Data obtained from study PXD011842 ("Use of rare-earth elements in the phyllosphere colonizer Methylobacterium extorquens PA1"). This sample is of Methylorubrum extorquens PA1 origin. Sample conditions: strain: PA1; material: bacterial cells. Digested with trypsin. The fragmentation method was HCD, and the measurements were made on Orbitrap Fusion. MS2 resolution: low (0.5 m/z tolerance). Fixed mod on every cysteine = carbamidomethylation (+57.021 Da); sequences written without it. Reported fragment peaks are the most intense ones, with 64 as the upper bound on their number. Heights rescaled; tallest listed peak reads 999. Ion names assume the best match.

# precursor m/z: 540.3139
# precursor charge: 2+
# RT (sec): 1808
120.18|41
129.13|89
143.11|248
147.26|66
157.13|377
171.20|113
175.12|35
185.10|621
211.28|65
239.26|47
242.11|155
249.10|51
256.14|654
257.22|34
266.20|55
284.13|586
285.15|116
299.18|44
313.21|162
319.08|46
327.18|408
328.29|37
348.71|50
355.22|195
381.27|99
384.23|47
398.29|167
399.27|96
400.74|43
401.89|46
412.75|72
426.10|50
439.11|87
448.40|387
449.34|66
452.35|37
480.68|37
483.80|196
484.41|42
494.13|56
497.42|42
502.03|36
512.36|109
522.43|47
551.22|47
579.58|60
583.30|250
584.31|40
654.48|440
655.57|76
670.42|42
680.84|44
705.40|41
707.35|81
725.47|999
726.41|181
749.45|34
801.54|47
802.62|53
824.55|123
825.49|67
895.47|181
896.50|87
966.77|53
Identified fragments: 284.13 [y2]; 512.36 [y4]; 583.30 [y5]; 654.48 [y6]; 725.47 [y7]; 824.55 [y8]; 412.75 [y8²⁺]; 895.47 [y9]; 448.40 [y9²⁺]; 483.80 [y10²⁺]; 185.10 [b2]; 256.14 [b3]; 355.22 [b4]; 497.42 [b6]; 129.13 [y1-H2O]; 266.20 [y2-H2O]; 381.27 [y3-H2O]; 707.35 [y7-H2O]; 157.13 [a2]; 327.18 [a4]; 398.29 [a5]; 584.31 [y5+i]; 655.57 [y6+i]; 726.41 [y7+i]; 825.49 [y8+i]; 896.50 [y9+i]
Hits:
* LAAVAAAIDHK (confidence 99%)
Elemental formula: C48H82N14O14; Calculated monoisotopic mass: 1078.6135 Da; Bond coverage: 8 of 10; Precursor neutral mass: 1078.613 Da; Residues the ladder does not order: I8-D9, H10-K11